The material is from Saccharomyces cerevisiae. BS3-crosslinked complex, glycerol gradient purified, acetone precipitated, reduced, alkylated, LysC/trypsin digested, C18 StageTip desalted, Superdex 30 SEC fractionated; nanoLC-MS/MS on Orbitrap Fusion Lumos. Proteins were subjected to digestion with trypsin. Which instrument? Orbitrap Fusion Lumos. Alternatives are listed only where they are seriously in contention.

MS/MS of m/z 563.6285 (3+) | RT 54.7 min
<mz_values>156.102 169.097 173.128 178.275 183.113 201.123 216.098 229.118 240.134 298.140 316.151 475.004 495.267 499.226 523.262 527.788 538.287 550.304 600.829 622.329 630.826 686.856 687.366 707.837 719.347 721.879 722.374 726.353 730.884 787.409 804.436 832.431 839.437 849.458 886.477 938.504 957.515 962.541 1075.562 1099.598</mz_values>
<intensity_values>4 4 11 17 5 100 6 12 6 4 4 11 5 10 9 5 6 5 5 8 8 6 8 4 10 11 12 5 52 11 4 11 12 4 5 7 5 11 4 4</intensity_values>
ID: DISIANHVINIHTGNA [99%]
Precursor error: -0.3 ppm
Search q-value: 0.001
Protein: Minichromosome maintenance protein 5 (MCM5, P29496)
Position in protein: 565-580
Precursor neutral mass: 1687.864 Da
Specificity: one end was not made by the enzyme
Interpreted peaks: a2 (201.123), b2 (229.118), b3-H2O (298.140), b3 (316.151), y5 (499.226), y10++ (538.287), y12++ (630.826), y13++ (687.366), y14-H2O++ (721.879), y14-NH3++ (722.374), y7 (726.353), y14++ (730.884), b8-H2O (832.431), y8 (839.437), y9 (938.504), y10 (1075.562)